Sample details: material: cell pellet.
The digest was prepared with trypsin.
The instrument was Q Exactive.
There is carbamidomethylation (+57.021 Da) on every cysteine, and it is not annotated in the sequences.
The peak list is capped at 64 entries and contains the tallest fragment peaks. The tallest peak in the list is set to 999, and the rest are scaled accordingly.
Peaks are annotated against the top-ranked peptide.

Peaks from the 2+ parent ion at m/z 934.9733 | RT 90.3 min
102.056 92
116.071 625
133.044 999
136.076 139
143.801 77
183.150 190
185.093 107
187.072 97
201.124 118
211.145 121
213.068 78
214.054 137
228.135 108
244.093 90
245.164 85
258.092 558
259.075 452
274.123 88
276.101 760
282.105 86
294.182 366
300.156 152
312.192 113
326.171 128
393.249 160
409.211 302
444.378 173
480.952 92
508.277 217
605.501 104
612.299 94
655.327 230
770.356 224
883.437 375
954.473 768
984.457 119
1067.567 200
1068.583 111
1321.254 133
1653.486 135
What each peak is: 102.056 (imm E); 116.071 (y1); 133.044 (imm C(cam)); 183.150 (int. PI-CO); 185.093 (a2); 187.072 (int. GE); 201.124 (int. TV); 211.145 (int. PI); 228.135 (int. GGL); 244.093 (int. GEG); 258.092 (y2-H2O); 274.123 (int. LC); 276.101 (y2); 294.182 (int. PIT-H2O); 300.156 (int. DIA); 312.192 (int. PIT); 326.171 (b3); 409.211 (b4-H2O); 508.277 (b5-H2O); 655.327 (b6); 770.356 (b7); 883.437 (b8); 954.473 (b9); 1067.567 (b10)
Call: DPITVEDIALLGEGGLCP
Estimated probability: 90%
Close rivals: nothing close
Share of listed intensity explained: 76% | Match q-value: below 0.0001 | Stretches of unproven order: D1-I3, T4-E6, L11-L16